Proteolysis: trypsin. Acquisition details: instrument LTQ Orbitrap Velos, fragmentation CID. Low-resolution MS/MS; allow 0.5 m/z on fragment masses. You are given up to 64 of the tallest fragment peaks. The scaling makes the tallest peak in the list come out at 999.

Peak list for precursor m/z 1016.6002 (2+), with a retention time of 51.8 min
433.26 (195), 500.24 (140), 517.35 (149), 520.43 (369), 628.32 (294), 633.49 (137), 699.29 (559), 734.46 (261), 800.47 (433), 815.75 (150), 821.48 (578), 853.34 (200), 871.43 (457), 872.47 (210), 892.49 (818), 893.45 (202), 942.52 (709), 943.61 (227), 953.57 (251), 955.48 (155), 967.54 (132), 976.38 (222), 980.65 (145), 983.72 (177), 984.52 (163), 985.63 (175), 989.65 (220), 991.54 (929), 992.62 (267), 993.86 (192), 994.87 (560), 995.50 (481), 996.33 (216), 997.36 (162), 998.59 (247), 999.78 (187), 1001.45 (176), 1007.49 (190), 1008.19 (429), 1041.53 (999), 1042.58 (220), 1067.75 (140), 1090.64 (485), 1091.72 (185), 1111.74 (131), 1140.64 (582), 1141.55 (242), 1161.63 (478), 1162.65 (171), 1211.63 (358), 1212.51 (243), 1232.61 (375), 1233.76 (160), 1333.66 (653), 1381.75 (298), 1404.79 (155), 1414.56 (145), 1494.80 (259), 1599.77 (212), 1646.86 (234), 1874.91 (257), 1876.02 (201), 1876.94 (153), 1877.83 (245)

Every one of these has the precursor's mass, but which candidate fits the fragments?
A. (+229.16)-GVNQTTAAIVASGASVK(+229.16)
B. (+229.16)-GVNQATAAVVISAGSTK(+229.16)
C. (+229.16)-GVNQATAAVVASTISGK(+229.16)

Choice C ((+229.16)-GVNQATAAVVASTISGK(+229.16)). Tally of matched b and y ions: 5 for A, 16 for B and 23 for C.

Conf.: very strong, 99%
Peaks accounted for:
- y2 +GK(+229.16), 433.26
- y3 +S, 520.43
- y4 +I, 633.49
- y5 +T, 734.46
- y6 +S, 821.48
- y7 +A, 892.49
- y8 +V, 991.54
- y9 +V, 1090.64
- y10 +A, 1161.63
- y11 +A, 1232.61
- y12 +T, 1333.66
- y13 +A, 1404.79
- y15 +NQ, 1646.86
- b3 +(+229.16)-GVN, 500.24
- b4 +Q, 628.32
- b5 +A, 699.29
- b6 +T, 800.47
- b7 +A, 871.43
- b8 +A, 942.52
- b9 +V, 1041.53
- b10 +V, 1140.64
- b11 +A, 1211.63
- b15, 1599.77
- b7-H2O, 853.34
- b13-H2O, 1381.75
- b14-H2O, 1494.80
- p-H2O++, 1007.49
- b7 M+1, 872.47
- y7 M+1, 893.45
- b8 M+1, 943.61
- y8 M+1, 992.62
- b9 M+1, 1042.58
- y9 M+1, 1091.72
- b10 M+1, 1141.55
- y10 M+1, 1162.65
- b11 M+1, 1212.51
- y11 M+1, 1233.76